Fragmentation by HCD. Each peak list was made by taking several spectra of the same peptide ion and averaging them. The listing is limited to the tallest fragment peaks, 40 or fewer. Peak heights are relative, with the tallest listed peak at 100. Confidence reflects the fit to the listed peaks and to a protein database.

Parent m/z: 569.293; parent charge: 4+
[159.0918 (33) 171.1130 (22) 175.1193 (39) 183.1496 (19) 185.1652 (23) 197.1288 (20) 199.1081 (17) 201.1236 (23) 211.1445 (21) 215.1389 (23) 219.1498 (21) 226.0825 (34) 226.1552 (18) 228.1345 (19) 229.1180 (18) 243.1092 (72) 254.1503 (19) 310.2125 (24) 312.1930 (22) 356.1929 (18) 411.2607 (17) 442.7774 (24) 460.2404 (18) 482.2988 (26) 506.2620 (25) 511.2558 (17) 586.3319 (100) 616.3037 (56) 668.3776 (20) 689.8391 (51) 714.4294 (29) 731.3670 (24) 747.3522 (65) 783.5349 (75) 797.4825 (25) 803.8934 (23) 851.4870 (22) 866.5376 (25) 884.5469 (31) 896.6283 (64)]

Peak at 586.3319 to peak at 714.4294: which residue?
Taking the difference yields 128.0975, in agreement with lysine (K), residue mass 128.0950.

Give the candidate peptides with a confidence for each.
1. TPLVAWIDFGYC(+57.02)HKPNVTR | firm, 99%

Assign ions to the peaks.
159.0918 W immonium, 171.1130 a2, 175.1193 y1, 183.1496 internal PL-28, 199.1081 b2, 201.1236 internal VT, 211.1445 internal PL, 226.1552 internal KP, 229.1180 internal ID, 310.2125 internal PLV, 312.1930 b3, 411.2607 b4, 482.2988 b5, 506.2620 y8^2, 586.3319 y5, 616.3037 y10^2, 668.3776 b6, 689.8391 y11^2, 714.4294 y6, 747.3522 y12^2, 803.8934 y13^2, 851.4870 y7